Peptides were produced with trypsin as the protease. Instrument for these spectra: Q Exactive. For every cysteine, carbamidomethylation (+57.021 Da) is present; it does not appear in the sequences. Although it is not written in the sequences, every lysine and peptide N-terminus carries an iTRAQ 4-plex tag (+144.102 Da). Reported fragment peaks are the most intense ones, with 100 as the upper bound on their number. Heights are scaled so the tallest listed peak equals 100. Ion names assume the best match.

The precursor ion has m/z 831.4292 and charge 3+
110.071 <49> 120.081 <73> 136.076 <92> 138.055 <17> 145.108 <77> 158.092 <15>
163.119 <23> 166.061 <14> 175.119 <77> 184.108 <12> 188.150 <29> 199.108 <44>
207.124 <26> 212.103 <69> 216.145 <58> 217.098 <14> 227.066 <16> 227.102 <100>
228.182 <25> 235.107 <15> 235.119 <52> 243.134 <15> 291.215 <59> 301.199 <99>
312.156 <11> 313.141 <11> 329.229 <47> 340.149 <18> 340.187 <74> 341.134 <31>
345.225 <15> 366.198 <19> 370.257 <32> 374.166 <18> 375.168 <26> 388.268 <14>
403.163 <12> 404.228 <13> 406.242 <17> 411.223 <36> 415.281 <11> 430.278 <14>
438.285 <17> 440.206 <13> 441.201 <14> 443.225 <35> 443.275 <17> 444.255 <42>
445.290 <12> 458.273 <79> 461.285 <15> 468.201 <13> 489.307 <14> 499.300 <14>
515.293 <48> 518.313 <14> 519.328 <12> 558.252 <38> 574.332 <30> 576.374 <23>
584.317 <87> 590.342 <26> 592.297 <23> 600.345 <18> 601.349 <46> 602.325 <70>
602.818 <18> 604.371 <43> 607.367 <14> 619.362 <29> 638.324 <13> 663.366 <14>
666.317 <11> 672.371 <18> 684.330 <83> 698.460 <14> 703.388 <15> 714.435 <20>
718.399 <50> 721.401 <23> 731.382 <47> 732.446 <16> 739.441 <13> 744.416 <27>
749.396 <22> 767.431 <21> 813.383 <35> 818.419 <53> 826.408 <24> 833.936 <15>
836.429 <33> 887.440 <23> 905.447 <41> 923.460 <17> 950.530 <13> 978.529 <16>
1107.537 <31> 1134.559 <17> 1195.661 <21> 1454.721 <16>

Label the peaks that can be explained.
136.076 = imm. Y, 584.317 = b5-H2O+, 458.273 = b3+, 145.108 = tag ion, 340.187 = int. PEL, 120.081 = imm. F, 602.325 = b5+, 216.145 = b1+, 818.419 = b7-H2O+, 110.071 = imm. H, 515.293 = b4+, 731.382 = b6-H2O+, 329.229 = b2+, 604.371 = int. PKPH, 905.447 = b8-H2O+, 411.223 = int. PELA, 836.429 = b7+, 574.332 = a5+, 188.150 = a1+, 744.416 = int. PNYPK, 375.168 = int. PNY, 826.408 = y7+, 592.297 = y5+, 721.401 = a6+, 749.396 = b6+, 1195.661 = y9+, 366.198 = y3+, 923.460 = b8+, 1134.559 = b10+, 235.107 = y2-H2O+, 833.936 = b13++, 430.278 = a3+

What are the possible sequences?
ALEGSFSSPNYPKPHPELAY (confidence 99%)

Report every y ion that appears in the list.
y3, y5, y7 and y9.

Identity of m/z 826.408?
The annotation at m/z 826.408 is y7+, which stands for the last 7 residues (PHPELAY), charge 1+.

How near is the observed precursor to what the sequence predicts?
The deviation from the calculated m/z of 831.4282 is +1.2 ppm.